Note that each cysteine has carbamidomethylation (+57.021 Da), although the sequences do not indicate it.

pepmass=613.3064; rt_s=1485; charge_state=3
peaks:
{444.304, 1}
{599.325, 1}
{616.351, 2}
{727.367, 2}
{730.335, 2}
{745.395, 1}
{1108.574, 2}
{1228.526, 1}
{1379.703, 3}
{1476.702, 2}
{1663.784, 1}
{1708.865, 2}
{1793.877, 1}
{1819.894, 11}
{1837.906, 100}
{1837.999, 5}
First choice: ETIDRDYTVEGDLRR
Estimated confidence: probable, 90%
Calculated mass: 1836.8966 Da; Precursor error: +0.4 ppm; Bond coverage: 7 of 14; Source protein: Small ribosomal subunit protein uS13 (rpsM, B8H4F6); Residues: 58-72; Protein's organism: Caulobacter vibrioides; Measured neutral mass: 1836.897 Da; Stretches of unproven order: T2-D4, R5-D6, Y7-V9, G11-D12, L13-R14
Matched peaks:
m/z 444.30: y3
m/z 599.33: y5-NH3
m/z 616.35: y5
m/z 730.34: b6
m/z 745.40: y6
m/z 1108.57: y9
m/z 1379.70: y11
m/z 1663.78: b14
m/z 1708.87: y14
m/z 1837.91: prec

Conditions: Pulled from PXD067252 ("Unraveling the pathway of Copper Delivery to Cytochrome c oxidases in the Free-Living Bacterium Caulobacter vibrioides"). Material from Caulobacter vibrioides NA1000 was analysed. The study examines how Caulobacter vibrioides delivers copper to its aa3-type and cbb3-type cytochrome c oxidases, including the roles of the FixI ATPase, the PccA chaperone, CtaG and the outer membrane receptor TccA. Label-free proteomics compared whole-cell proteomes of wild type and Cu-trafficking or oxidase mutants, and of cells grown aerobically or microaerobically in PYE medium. The sample: strain: NA1000; material: whole cells. Protein cleavage by trypsin. The mass spectrometer used for acquisition was timsTOF Pro.